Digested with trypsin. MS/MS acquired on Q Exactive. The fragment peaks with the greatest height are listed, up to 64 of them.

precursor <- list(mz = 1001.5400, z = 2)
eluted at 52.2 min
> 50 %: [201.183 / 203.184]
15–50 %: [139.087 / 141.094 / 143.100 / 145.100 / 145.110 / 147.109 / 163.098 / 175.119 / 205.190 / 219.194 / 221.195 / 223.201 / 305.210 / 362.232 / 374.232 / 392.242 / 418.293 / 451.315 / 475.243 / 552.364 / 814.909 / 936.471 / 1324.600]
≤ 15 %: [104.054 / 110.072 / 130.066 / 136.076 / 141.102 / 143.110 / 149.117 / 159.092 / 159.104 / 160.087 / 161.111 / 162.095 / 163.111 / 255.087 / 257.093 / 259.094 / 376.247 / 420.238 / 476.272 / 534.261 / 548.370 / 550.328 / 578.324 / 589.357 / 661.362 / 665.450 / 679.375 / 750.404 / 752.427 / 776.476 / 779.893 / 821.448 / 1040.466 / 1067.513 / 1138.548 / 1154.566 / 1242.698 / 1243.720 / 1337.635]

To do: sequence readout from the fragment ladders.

The 2+ precursor ion, m/z 1001.5400, has neutral mass 2001.065 Da.

Take water plus a proton (19.018) as the start and read the y series from the C-terminus:
y1 451.315: +432.297 = K(+304.21)
y2 552.364: +101.049 = T
y3 665.450: +113.086 = L/I
Beyond the last y ion, up to the whole peptide (MH+): 1336.62 = a stretch of undetermined residues

b ladder, starting at 1.007 for a proton, read from the N-terminus:
b1 392.242: +391.235 = S with the terminal +304.21
b2 578.324: +186.082 = W
b3 679.375: +101.051 = T
b4 750.404: +71.029 = A
b5 821.448: +71.044 = A
b6 936.471: +115.023 = D
b7 1067.513: +131.042 = M
b8 1138.548: +71.035 = A
b10 1337.635: +199.087 = maybe A + Q; order not shown
From the end of the b ladder to the whole peptide (MH+, less water): 646.43 = a stretch of undetermined residues

That gives (itraq8)-SWTAADMA<gap 199.087>LTK(itraq8); these steps do not settle the rest. Mass does not tell L from I, so L stands for either.

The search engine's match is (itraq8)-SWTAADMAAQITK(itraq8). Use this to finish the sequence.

AQ accounts for the 199.087 gap (calc. 199.096).
The whole peptide comes to 2001.081 Da, against 2001.065 measured.

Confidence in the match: very high, 99%
Peak identities:
* 451.315 = y1
* 552.364 = y2
* 665.450 = y3
* 392.242 = b1
* 578.324 = b2
* 679.375 = b3
* 750.404 = b4
* 821.448 = b5
* 936.471 = b6
* 1067.513 = b7
* 1138.548 = b8
* 1337.635 = b10
* 776.476 = y4-NH3
* 661.362 = b3-H2O
* 550.328 = a2
* 104.054 = immonium M
* 159.092 = immonium W
* 305.210 = tag ion